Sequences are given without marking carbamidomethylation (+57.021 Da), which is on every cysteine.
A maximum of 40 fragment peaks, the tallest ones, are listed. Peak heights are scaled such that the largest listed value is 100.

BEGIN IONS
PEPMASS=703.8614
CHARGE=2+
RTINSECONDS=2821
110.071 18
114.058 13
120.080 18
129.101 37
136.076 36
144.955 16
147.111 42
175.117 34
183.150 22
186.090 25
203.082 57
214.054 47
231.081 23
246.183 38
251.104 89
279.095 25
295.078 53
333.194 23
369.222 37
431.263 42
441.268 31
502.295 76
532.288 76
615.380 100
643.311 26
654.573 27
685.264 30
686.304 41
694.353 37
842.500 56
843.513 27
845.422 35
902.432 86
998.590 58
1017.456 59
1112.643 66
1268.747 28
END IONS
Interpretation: M(+15.99)M(+15.99)NGVNILANAVK
Match confidence: 99%
Modifications: oxidation on M1 and oxidation on M2; Molecular formula: C58H103N17O19S2; Calculated monoisotopic mass: 1405.7058 Da; Precursor mass error: +1.8 ppm; Intensity explained: 38%; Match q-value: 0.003; Measured neutral mass: 1405.708 Da
Peak assignments: y1-H2O at 129.101, y1 at 147.111, b2-CH4SO at 231.081, y2 at 246.183, b2 at 295.078, y4 at 431.263, y5 at 502.295, y6 at 615.380, y8 at 842.500, y10 at 998.590, y11 at 1112.643

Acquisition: Sample conditions: organism: Paraescarpia echinospica with endosymbiont; material: trophosome; setting: deep-sea cold seep. Digest: trypsin. Instrument = LTQ Orbitrap.